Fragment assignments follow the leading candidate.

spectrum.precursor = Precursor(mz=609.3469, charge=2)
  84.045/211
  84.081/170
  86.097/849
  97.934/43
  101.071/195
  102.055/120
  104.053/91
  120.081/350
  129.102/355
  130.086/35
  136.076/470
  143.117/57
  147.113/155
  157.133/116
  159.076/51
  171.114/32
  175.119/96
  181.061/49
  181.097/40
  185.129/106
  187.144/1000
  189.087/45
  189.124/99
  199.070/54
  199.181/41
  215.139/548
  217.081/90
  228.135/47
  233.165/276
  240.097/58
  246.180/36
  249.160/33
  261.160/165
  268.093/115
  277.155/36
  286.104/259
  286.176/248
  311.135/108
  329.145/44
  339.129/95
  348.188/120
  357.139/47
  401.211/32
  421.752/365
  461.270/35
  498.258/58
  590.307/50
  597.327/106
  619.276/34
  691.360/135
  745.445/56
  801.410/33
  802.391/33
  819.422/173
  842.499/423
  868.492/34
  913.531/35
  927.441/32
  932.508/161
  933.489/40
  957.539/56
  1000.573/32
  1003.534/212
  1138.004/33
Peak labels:
147.11: y1+ +K
261.16: y2+ +N
348.19: y3+ +S
461.27: y4+ +L
590.31: y5+ +E
691.36: y6+ +T
819.42: y7+ +Q
932.51: y8+ +L
1003.53: y9+ +A
215.14: b2+ +TL
286.18: b3+ +A
957.54: b9+
129.10: y1-H2O+
130.09: y1-NH3+
801.41: y7-H2O+
802.39: y7-NH3+
401.21: y7-H2O++
187.14: a2+
157.13: int. LA-CO
185.13: int. LA
84.05: E-H2O immonium
84.08: K-NH3 immonium
86.10: L/I immonium
101.07: Q immonium
102.06: E immonium
Proposed sequence: TLALQTELSNK
Estimated probability: 0.90
Chemical formula: C52H92N14O19 | Precursor mass error: +10.6 ppm | Taxon: Nematostella vectensis | Neutral mass: 1216.679 Da

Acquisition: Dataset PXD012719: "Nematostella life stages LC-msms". The sample is from Nematostella vectensis. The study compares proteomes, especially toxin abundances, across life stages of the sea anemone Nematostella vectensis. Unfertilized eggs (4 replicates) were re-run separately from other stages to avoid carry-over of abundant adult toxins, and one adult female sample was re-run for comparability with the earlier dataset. The digestion used trypsin. MS2 spectra: HCD, acquired on Q Exactive.